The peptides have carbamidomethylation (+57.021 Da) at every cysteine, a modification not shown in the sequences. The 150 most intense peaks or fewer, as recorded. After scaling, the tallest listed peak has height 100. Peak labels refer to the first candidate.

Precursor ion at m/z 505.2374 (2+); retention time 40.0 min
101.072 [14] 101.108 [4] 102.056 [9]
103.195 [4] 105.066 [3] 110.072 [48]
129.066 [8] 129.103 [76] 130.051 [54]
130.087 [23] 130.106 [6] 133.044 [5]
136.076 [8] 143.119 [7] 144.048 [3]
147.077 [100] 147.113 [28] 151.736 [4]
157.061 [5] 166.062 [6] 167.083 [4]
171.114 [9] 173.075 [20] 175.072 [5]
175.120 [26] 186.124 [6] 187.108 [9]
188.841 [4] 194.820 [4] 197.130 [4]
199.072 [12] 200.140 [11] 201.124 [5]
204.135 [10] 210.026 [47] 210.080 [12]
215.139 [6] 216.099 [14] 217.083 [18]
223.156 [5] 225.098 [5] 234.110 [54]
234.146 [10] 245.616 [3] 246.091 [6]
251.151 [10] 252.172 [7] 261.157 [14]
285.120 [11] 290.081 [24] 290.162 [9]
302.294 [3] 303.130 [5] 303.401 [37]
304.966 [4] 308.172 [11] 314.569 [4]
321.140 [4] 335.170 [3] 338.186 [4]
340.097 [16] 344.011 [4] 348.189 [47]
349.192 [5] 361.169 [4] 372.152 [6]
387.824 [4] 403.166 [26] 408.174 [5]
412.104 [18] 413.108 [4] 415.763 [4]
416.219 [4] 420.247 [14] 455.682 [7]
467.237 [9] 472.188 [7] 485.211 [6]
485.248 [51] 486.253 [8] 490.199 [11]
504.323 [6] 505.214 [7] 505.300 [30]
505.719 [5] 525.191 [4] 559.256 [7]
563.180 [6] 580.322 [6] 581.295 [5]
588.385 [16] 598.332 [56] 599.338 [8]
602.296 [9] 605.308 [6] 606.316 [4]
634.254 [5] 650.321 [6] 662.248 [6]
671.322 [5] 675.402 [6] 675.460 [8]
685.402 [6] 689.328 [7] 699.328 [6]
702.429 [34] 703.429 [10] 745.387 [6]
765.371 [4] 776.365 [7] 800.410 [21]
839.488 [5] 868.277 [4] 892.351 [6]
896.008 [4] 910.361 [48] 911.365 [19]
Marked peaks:
101.072	Q immonium
101.108	K immonium
102.056	E immonium
129.066	y1-H2O
130.051	y1-NH3
133.044	C(cam) immonium
147.077	y1
200.140	b2
216.099	y2-H2O
217.083	y2-NH3
234.110	y2
303.130	y3-H2O
321.140	y3
403.166	int CEL
408.174	y4
472.188	b4-NH3
490.199	int CELS
602.296	b5
671.322	b6-H2O
689.328	b6
776.365	b7
Best candidate: AKCELSSSQ [very strong, 98%]
Mods: only the fixed ones
Formula: C39H68N12O17S
Cleavages seen: 5 of 8
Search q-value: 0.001
Protein match: Heat shock 70 kDa protein cognate 5 (Hsc70-5, P29845)
Residues: 315-323
Organism: Drosophila melanogaster
Peptide ends: one end was not made by the enzyme

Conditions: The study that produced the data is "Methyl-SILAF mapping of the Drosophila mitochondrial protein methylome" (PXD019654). Derived from Drosophila melanogaster. The peptides come from proteins digested with trypsin. Spectra were acquired by HCD fragmentation.